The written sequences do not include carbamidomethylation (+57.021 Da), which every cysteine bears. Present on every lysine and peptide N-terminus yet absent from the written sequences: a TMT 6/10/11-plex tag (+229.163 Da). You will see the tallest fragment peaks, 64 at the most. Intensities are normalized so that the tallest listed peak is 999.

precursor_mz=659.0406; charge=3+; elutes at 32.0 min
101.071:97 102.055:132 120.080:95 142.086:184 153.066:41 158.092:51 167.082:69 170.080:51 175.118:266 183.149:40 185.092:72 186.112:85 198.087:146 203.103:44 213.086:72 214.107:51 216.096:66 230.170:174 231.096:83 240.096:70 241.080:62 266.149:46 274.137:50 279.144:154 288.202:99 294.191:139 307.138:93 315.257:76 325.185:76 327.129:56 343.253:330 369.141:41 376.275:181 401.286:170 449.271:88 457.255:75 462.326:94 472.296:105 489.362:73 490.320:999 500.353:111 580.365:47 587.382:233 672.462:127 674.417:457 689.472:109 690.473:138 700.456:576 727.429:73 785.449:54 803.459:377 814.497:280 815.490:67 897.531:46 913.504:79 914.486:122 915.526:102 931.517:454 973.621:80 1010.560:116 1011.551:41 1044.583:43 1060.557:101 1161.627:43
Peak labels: Q immonium at 101.071, E immonium at 102.055, F immonium at 120.080, y1-NH3 at 158.092, y1 at 175.118, internal NT-H2O at 198.087, internal TE-CO at 203.103, internal TE-H2O at 213.086, internal NT at 216.096, intact tag at 230.170, internal TE at 231.096, internal SSV at 274.137, y2 at 288.202, a1 at 315.257, internal PLN at 325.185, b1 at 343.253, y3 at 401.286, y8-H2O²⁺ at 457.255, a2 at 462.326, b2 at 490.320, y4 at 500.353, a4 at 672.462, y6 at 674.417, b4 at 700.456, y7-H2O at 785.449, y7 at 803.459, b5 at 814.497, b6-H2O at 897.531, y8-H2O at 913.504, y8-NH3 at 914.486, y8 at 931.517, b7 at 1044.583, y9 at 1060.557
Match: LFPLNTEQESSVLLR
Estimated probability: 0.99
Modified residues: only the fixed ones
Elemental formula: C86[13C]4H148N21[15N]O27
Theoretical neutral mass: 1974.0989 Da
Intensity explained: 69%
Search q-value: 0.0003
Protein: Pre-rRNA-processing protein TSR1 homolog (SMG6, A0A8V1ANL1)
Position in protein: 220-234
Species: Gallus gallus
Precursor neutral mass: 1974.100 Da
Order not shown by the fragments: P3-L4

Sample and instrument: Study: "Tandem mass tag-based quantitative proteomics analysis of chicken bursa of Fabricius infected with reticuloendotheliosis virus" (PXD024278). The sample was taken from Gallus gallus. Experimental condition: strain: specific-pathogen-free chicken; material: bursa of Fabricius; fraction: 5. Protein digestion was performed with trypsin. These are HCD spectra acquired on Q Exactive Plus.